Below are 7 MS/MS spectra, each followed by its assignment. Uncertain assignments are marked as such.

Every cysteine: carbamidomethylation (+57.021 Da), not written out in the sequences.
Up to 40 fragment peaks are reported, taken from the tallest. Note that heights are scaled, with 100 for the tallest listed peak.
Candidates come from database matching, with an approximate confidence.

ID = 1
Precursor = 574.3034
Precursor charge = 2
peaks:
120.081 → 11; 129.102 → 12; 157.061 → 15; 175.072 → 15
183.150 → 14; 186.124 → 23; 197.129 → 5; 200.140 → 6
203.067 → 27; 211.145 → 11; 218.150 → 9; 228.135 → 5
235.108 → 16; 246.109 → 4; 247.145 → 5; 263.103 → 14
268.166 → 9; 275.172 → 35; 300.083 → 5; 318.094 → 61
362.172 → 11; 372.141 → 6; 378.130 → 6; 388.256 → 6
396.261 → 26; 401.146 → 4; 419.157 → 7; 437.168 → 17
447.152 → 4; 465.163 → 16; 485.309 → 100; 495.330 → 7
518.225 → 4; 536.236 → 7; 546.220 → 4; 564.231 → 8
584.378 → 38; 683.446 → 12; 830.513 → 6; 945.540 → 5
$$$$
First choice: SDDFVVPIGKA
Confidence: almost certain
Modifications: none | Precursor error: +0.1 ppm | Bonds covered: 8 of 10 | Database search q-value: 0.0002
Peak assignments: 120.081 = immonium F; 175.072 = a2; 183.150 = internal PI-CO; 186.124 = internal GK; 197.129 = internal VP; 200.140 = y2-H2O; 203.067 = b2; 211.145 = internal PI; 218.150 = y2; 235.108 = internal DF-CO; 247.145 = internal FV; 263.103 = internal DF; 268.166 = internal PIG; 275.172 = y3; 300.083 = b3-H2O; 318.094 = b3; 362.172 = internal DFV; 378.130 = internal DDF; 388.256 = y4; 396.261 = internal PIGK; 437.168 = a4; 447.152 = b4-H2O; 465.163 = b4; 485.309 = y5; 536.236 = a5; 546.220 = b5-H2O; 564.231 = b5; 584.378 = y6; 683.446 = y7; 830.513 = y8; 945.540 = y9

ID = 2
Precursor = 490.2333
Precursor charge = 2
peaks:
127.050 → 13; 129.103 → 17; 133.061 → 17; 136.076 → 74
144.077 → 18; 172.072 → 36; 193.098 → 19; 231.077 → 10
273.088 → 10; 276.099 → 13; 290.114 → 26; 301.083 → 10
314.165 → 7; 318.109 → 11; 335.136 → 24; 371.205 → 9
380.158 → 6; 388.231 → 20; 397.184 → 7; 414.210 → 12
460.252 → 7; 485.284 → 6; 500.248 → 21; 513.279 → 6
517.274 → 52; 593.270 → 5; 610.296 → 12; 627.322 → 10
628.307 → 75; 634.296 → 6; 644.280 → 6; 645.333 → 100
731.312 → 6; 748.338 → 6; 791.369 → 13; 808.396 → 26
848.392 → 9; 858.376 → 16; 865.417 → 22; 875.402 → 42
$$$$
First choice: NGYQERVN
Confidence: almost certain
Modifications: none | Precursor error: +0.1 ppm | Bonds covered: 7 of 7 | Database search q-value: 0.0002
Peak assignments: 133.061 = y1; 136.076 = immonium Y; 144.077 = a2; 172.072 = b2; 314.165 = y5-H2O²⁺; 318.109 = b3-NH3; 335.136 = b3; 371.205 = y3-NH3; 388.231 = y3; 414.210 = internal QER; 500.248 = y4-NH3; 513.279 = internal QERV; 517.274 = y4; 627.322 = y5-H2O; 628.307 = y5-NH3; 645.333 = y5; 731.312 = b6-NH3; 748.338 = b6; 791.369 = y6-NH3; 808.396 = y6; 848.392 = y7-NH3; 865.417 = y7

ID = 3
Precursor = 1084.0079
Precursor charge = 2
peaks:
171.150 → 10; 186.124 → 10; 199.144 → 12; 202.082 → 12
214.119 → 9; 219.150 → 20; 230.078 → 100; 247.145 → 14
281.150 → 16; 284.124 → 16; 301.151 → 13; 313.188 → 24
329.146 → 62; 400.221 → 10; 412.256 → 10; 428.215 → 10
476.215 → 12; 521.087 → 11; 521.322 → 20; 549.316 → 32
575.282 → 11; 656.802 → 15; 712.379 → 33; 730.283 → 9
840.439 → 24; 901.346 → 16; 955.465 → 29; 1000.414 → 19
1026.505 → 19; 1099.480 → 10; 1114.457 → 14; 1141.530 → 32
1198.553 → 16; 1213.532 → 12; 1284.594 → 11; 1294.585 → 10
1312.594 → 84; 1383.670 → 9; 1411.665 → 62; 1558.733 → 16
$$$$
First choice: VVNVHYQDADGNVFVNNVY as its M+1 isotope
Confidence: less likely
Runners-up: VVNVHYQDADGNVFVNN(+0.98)VY, less likely; VVNVHYQDADGNVFVN(+0.98)NVY, less likely
A deamidated peptide is hard to tell from a heavier isotope of the unmodified one.
Peak assignments under the best match: 171.150 = a2; 186.124 = internal VN-CO; 199.144 = b2; 214.119 = internal VN; 219.150 = internal VF-CO; 247.145 = internal VF; 281.150 = y2; 313.188 = b3; 412.256 = b4; 521.322 = a5; 549.316 = b5; 656.802 = b12²⁺; 712.379 = b6; 840.439 = b7; 955.465 = b8; 1026.505 = b9; 1141.530 = b10; 1198.553 = b11; 1284.594 = a12; 1294.585 = b12-H2O; 1312.594 = b12; 1383.670 = a13; 1411.665 = b13; 1558.733 = b14

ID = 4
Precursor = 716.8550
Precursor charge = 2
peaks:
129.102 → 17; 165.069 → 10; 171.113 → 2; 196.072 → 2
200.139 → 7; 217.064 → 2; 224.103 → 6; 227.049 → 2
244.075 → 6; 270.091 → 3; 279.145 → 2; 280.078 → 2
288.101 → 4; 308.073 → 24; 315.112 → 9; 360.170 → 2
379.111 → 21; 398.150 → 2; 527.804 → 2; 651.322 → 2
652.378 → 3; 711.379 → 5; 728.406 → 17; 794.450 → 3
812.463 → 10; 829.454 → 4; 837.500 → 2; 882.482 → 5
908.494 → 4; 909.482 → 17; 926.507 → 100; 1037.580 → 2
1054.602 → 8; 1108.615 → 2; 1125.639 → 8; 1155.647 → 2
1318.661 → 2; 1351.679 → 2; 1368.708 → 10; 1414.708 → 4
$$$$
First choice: M(+15.99)CAKPTPGSVVRN
Confidence: highly likely
Modifications: oxidation on M1 | Precursor error: -0.6 ppm | Bonds covered: 5 of 12 | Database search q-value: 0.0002
Peak assignments: 200.139 = internal AK; 244.075 = b2-CH4SO; 280.078 = a2; 308.073 = b2; 315.112 = b3-CH4SO; 360.170 = internal CAK; 379.111 = b3; 527.804 = y10²⁺; 711.379 = y7-NH3; 728.406 = y7; 829.454 = y8; 908.494 = y9-H2O; 909.482 = y9-NH3; 926.507 = y9; 1037.580 = y10-NH3; 1054.602 = y10; 1108.615 = y11-NH3; 1125.639 = y11

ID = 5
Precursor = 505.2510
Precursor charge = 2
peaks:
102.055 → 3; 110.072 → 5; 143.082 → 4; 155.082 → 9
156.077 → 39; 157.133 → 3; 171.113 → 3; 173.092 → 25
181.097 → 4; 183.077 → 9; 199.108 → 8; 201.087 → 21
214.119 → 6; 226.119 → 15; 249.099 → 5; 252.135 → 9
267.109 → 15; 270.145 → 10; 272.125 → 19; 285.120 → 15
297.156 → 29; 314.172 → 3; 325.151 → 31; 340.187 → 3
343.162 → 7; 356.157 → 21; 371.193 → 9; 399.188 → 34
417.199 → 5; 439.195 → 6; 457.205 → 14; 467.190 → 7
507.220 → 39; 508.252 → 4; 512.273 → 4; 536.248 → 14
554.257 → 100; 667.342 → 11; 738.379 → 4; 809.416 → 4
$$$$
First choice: EAAALPTAEH
Confidence: almost certain
Modifications: none | Precursor error: -0.2 ppm | Bonds covered: 8 of 9 | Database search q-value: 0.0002
Peak assignments: 102.055 = a1; 110.072 = immonium H; 143.082 = internal AA; 156.077 = y1; 171.113 = internal PT-CO; 173.092 = a2; 181.097 = internal PT-H2O; 183.077 = b2-H2O; 199.108 = internal PT; 201.087 = b2; 214.119 = internal AAA; 252.135 = internal PTA-H2O; 267.109 = y2-H2O; 270.145 = internal PTA; 272.125 = b3; 285.120 = y2; 325.151 = b4-H2O; 343.162 = b4; 356.157 = y3; 399.188 = internal PTAE; 439.195 = y4-H2O; 457.205 = y4; 536.248 = y5-H2O; 554.257 = y5; 667.342 = y6; 738.379 = y7; 809.416 = y8

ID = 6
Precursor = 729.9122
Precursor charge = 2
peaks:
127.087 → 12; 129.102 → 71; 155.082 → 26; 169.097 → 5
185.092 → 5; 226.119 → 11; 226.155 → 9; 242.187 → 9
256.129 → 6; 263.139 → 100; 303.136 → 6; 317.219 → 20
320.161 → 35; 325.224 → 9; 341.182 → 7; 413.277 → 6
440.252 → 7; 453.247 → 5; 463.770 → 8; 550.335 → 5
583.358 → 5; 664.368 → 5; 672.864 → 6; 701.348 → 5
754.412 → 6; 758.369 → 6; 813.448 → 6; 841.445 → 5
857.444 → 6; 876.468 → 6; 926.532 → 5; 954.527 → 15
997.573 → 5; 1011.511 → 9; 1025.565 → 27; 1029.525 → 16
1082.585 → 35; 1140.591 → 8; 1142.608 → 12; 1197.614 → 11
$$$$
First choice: KNVQLTESEIKGL
Confidence: highly likely
Modifications: none | Precursor error: +0.6 ppm | Bonds covered: 5 of 12 | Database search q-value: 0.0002
Peak assignments: 226.119 = b2-NH3; 317.219 = y3; 413.277 = y4-NH3; 453.247 = b4-NH3; 583.358 = b5; 664.368 = b12²⁺; 813.448 = b7; 876.468 = y8; 1011.511 = b9-H2O; 1029.525 = b9; 1142.608 = b10

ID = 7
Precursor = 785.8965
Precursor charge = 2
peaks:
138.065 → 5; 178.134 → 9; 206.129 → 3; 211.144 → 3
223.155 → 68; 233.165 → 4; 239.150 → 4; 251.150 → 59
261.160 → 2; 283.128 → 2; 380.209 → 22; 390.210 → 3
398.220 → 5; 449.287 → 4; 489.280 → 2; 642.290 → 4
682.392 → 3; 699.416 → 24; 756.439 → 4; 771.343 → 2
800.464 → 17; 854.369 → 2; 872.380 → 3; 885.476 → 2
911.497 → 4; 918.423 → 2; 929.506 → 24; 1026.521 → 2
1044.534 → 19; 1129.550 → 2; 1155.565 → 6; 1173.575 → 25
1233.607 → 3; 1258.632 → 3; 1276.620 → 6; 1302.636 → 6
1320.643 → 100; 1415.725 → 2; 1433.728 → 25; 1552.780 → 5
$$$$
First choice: HLFEDETPIVRAGS
Confidence: almost certain
Modifications: none | Precursor error: -0.2 ppm | Bonds covered: 9 of 13 | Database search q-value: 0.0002
Peak assignments: 211.144 = internal PI; 223.155 = a2; 233.165 = internal LF-CO; 251.150 = b2; 261.160 = internal LF; 380.209 = b3-H2O; 390.210 = y4; 398.220 = b3; 489.280 = y5; 642.290 = b5; 682.392 = y7-NH3; 699.416 = y7; 800.464 = y8; 854.369 = b7-H2O; 872.380 = b7; 911.497 = y9-H2O; 929.506 = y9; 1026.521 = y10-H2O; 1044.534 = y10; 1155.565 = y11-H2O; 1173.575 = y11; 1302.636 = y12-H2O; 1320.643 = y12; 1415.725 = y13-H2O; 1433.728 = y13

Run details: Sample source (organism): Caenorhabditis elegans. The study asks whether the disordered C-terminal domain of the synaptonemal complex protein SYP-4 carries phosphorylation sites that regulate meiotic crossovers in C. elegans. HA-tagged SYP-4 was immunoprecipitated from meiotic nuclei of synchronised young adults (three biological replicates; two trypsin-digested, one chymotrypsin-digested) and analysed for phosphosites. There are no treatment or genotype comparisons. Digestion of the proteins employed chymotrypsin.